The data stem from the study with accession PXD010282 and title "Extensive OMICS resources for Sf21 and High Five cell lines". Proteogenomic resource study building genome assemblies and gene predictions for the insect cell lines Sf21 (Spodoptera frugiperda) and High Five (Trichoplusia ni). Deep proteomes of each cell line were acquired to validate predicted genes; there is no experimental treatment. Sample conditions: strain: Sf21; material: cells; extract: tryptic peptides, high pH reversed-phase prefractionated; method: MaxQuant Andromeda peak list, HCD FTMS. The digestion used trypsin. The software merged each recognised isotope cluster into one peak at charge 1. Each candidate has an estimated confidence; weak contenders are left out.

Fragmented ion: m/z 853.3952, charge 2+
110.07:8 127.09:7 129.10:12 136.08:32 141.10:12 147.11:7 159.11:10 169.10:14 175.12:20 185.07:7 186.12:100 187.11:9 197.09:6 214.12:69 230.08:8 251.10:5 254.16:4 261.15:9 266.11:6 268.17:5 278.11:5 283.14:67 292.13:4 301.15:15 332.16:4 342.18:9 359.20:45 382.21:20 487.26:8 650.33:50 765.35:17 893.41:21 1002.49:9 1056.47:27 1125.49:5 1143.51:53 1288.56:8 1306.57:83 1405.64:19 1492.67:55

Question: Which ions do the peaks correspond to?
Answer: 136.08 [Imm-Y], 159.11 [internal VS-CO], 169.10 [internal VS-H2O], 175.12 [y_1], 186.12 [a_2], 187.11 [internal VS], 197.09 [b_2-NH3], 214.12 [b_2], 251.10 [internal YS], 283.14 [b_3-H2O], 292.13 [internal YQ], 301.15 [b_3], 342.18 [y_3-NH3], 359.20 [y_3], 382.21 [b_4-H2O], 487.26 [y_4], 765.35 [y_6], 893.41 [y_7], 1056.47 [b_9], 1125.49 [y_9-H2O], 1143.51 [y_9], 1288.56 [y_10-H2O], 1306.57 [y_10], 1405.64 [y_11], 1492.67 [y_12]

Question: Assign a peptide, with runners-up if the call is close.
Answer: NVSVYSYQDYQPSR (confidence 0.99)

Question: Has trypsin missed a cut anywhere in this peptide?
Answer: No, none.